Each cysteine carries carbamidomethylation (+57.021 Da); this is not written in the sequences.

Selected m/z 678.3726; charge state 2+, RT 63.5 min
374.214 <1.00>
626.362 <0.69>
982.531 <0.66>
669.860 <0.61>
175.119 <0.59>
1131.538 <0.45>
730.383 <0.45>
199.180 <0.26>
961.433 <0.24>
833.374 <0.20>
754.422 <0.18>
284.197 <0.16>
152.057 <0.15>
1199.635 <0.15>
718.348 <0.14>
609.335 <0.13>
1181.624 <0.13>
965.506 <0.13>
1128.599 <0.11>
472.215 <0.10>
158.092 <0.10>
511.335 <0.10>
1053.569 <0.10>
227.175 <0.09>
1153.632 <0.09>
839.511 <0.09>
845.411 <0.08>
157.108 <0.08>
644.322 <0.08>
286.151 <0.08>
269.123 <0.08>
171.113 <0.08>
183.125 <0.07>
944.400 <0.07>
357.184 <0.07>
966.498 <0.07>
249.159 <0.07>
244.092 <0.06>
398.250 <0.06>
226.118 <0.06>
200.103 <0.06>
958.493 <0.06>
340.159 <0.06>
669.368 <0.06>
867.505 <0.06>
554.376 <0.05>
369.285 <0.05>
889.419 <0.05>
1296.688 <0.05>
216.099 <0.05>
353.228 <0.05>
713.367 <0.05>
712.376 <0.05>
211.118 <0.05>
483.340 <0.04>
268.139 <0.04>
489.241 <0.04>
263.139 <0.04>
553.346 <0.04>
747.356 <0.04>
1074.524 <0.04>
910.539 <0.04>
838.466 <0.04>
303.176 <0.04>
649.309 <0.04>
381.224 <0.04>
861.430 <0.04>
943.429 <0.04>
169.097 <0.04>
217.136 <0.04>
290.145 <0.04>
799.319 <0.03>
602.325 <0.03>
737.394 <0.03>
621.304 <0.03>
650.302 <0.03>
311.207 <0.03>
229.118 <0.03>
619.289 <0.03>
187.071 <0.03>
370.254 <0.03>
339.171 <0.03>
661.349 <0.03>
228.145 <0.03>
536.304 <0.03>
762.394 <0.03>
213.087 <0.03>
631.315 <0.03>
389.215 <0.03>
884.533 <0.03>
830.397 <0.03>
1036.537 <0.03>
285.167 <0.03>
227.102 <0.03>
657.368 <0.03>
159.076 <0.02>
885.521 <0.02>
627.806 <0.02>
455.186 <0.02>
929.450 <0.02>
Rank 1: RAGIIDQIDAQR, confident, 99%
Precursor mass error: -0.8 ppm
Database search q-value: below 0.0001
Protein: DNA-directed RNA polymerase subunit beta (rpoB, Q5LMQ5)
Residues: 740-751
Precursor neutral mass: 1354.731 Da
Order not shown by the fragments: none
Annotation: 157.108 = y1-H2O+, 158.092 = y1-NH3+, 159.076 = int DA-CO, 171.113 = int GI, 175.119 = y1+, 187.071 = int DA, 199.180 = int II-CO, 200.103 = int AQ, 211.118 = b2-NH3+, 216.099 = int DQ-CO, 227.175 = int II, 228.145 = b2+, 229.118 = int ID, 244.092 = int DQ, 268.139 = b3-NH3+, 284.197 = int GII, 285.167 = b3+, 286.151 = y2-NH3+, 303.176 = y2+, 357.184 = y3-NH3+, 370.254 = a4+, 374.214 = y3+, 381.224 = b4-NH3+, 398.250 = b4+, 472.215 = y4-NH3+, 483.340 = a5+, 489.241 = y4+, 511.335 = b5+, 602.325 = y5+, 609.335 = b6-NH3+, 626.362 = b6+, 669.368 = prec-H2O++, 669.860 = prec-NH3++, 712.376 = y6-H2O+, 730.383 = y6+, 737.394 = b7-NH3+, 754.422 = b7+, 839.511 = a8+, 845.411 = y7+, 867.505 = b8+, 958.493 = y8+, 965.506 = b9-NH3+, 982.531 = b9+, 1036.537 = b10-NH3+, 1053.569 = b10+, 1128.599 = y10+, 1153.632 = a11+, 1181.624 = b11+, 1199.635 = y11+

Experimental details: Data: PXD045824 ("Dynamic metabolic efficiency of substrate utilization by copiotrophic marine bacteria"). Organisms in this study: Alteromonas macleodii and Ruegeria pomeroyi DSS-3. Sample conditions: strain: DSS-3; material: cells; medium: glucose + acetate. Cleaved with trypsin. Which instrument? Orbitrap Fusion.